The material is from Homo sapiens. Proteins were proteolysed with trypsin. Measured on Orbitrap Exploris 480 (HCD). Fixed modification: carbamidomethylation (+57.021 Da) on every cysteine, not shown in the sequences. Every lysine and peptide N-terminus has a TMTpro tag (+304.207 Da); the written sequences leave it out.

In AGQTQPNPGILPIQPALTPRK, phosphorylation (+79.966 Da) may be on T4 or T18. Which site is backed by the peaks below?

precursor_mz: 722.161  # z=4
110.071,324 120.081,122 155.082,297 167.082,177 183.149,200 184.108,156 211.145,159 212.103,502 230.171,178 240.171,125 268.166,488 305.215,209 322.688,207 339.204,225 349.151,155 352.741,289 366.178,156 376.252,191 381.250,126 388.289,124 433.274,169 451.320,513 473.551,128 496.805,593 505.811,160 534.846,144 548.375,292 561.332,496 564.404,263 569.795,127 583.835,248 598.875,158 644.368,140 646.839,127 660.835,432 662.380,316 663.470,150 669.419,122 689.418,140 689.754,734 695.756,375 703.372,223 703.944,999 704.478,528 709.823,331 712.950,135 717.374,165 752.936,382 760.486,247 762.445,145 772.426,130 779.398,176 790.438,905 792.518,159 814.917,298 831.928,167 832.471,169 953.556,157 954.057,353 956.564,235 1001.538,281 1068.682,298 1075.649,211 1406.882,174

The site is T18, and the peptide is written AGQTQPNPGILPIQPALT(ph)PRK. A fit to b4 at 662.380, y10++ at 752.936 and b5 at 790.438 is obtained with T18 and not with T4.

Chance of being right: 0.99
Interpreted peaks: 268.166 [int. PGI] | 305.215 [cleaved tag] | 339.204 [int. PIQ] | 352.741 [y3++] | 366.178 [int. PNPG] | 376.252 [b1] | 381.250 [int. PGIL] | 433.274 [b2] | 451.320 [y1] | 534.846 [y7-H3PO4++] | 561.332 [b3] | 583.835 [y7++] | 598.875 [y8-H3PO4++] | 644.368 [b4-H2O] | 662.380 [b4] | 703.944 [y10-H3PO4++] | 704.478 [y3] | 752.936 [y10++] | 760.486 [y11-H3PO4++] | 762.445 [a5] | 772.426 [b5-H2O] | 790.438 [b5] | 1001.538 [b7] | 1068.682 [y7-H3PO4] | 1406.882 [y10-H3PO4]